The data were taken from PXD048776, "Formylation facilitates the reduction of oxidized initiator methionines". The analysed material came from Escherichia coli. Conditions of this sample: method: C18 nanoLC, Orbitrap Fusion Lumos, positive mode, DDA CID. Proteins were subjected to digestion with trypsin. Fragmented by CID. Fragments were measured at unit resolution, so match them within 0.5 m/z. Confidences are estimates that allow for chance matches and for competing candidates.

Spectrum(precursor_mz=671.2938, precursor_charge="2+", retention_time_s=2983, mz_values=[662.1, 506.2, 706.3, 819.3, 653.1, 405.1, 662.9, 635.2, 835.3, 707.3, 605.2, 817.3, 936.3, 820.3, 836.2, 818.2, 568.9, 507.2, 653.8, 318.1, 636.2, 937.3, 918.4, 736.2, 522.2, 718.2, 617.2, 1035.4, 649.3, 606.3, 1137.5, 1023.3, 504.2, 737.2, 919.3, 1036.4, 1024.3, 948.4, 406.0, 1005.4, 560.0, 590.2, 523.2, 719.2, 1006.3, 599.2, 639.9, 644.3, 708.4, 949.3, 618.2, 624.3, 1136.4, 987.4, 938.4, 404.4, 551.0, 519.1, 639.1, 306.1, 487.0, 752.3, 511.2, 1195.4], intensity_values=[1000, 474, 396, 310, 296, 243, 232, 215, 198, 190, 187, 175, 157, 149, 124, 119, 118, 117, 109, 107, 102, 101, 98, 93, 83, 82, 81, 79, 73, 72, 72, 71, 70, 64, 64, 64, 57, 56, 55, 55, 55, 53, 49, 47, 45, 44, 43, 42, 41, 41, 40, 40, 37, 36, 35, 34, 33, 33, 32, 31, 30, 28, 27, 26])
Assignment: M(+31.99)AEM(+15.99)IQADWAK 0.55
Peak annotations:
mz,ion
404.4,y3
511.2,b4
519.1,y4
590.2,y5
624.3,b5
662.1,parent-H2O^2
718.2,y6
719.2,y6 iso1
752.3,b6
1195.4,b10